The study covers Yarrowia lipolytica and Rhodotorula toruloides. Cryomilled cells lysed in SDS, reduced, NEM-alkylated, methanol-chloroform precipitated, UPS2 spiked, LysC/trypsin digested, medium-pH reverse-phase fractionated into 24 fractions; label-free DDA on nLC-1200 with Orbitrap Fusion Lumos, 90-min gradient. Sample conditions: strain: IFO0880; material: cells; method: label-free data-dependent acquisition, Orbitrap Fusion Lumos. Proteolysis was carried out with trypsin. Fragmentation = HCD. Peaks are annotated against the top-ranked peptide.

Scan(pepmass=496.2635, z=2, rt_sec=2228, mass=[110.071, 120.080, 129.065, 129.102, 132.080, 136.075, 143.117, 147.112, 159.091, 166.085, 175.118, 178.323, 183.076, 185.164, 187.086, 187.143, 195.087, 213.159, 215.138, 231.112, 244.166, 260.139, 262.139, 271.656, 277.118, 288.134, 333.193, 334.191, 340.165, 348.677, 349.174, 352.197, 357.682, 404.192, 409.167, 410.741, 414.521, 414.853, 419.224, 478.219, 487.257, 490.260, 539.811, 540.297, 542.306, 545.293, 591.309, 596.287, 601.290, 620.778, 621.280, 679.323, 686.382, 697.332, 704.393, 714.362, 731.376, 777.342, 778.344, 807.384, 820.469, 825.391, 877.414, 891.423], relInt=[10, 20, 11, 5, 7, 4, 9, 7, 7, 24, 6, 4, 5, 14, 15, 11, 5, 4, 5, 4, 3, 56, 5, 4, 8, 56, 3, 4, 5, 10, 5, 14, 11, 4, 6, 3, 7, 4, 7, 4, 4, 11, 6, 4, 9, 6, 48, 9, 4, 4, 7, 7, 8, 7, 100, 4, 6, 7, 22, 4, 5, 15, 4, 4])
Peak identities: y1+ +K at 147.112, y4+ +SNA at 419.224, y5+ +A at 490.260, y6+ +T at 591.309, y7+ +L at 704.393, b2+ +TW at 288.134, y1-H2O+ at 129.102, y7-H2O+ at 686.382, a2+ at 260.139, precursor-H2O++ at 487.257, LT-CO internal at 187.143, LT internal at 215.138, immonium W at 159.091
Likeliest peptide: TWLTASNAK - secure
Mods: none; Elemental formula: C44H70N12O14; Precursor error: -1.0 ppm; Share of listed intensity explained: 47%; Bond coverage: 5 of 8